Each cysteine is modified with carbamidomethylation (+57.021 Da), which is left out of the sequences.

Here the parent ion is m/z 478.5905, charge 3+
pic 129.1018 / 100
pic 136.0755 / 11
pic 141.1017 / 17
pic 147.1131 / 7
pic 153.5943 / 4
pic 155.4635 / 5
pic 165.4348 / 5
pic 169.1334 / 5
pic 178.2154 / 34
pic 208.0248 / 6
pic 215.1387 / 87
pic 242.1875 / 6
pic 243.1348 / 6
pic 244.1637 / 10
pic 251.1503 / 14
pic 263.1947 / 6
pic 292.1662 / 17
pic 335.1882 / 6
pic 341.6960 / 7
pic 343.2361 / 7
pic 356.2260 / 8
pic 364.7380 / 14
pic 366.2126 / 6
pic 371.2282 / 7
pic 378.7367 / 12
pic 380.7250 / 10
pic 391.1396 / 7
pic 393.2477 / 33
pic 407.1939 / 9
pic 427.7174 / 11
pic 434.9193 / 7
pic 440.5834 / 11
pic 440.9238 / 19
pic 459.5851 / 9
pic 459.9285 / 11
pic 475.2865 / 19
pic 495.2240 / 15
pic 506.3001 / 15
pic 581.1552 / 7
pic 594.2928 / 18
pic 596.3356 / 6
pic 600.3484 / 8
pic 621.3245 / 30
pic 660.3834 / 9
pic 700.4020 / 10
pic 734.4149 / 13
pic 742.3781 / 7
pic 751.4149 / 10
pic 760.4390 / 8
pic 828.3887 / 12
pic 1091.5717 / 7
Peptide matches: {"HLLK(gg)SFVCSTK": "90%"}
Modifications: a diglycine remnant of ubiquitin on K4
Molecular formula: C63H104N18O18S
Theoretical neutral mass: 1432.7497 Da
Error: +0.0 ppm
Share of listed intensity explained: 23%
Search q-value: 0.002
From protein: Cell division control protein 45 homolog (CDC45, O75419)
Location: 472-482
Neutral mass: 1432.750 Da
Assigned peaks: [(129.1018, "y1-H2O"), (147.1131, "y1"), (251.1503, "b2"), (495.2240, "y4"), (594.2928, "y5"), (828.3887, "y7")]

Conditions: Source species: Homo sapiens. enzyme=trypsin. The peptide ions were fragmented by HCD; the mass spectrometer was Orbitrap Fusion Lumos.